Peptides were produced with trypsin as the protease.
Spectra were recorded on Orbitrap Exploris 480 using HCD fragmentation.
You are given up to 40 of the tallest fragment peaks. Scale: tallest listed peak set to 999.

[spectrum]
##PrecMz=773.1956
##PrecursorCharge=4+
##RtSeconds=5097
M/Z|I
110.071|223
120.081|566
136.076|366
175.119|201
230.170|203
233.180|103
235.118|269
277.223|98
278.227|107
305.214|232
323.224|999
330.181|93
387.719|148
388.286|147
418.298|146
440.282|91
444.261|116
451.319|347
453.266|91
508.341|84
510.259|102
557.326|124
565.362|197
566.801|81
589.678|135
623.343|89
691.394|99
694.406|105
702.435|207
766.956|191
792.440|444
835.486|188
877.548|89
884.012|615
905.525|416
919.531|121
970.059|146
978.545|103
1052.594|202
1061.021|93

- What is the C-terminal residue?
  Residue: lysine (K).

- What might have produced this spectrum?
  [TMTpro]-ISGETIFVTAPHEATAGIIGVNRK[TMTpro] (0.98)

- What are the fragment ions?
  451.319: y1+ +K[TMTpro] | 877.548: y5+ | 702.435: y11++ | 766.956: y12++ +E | 835.486: y13++ +H | 557.326: y13+++ | 884.012: y14++ +P | 589.678: y14+++ | 919.531: y15++ +A | 970.059: y16++ +T | 418.298: b1+ +[TMTpro]-I | 691.394: b4+ +SGE | 792.440: b5+ +T | 905.525: b6+ +I | 1052.594: b7+ +F | 235.118: int PH | 110.071: imm. H | 120.081: imm. F | 305.214: cleaved tag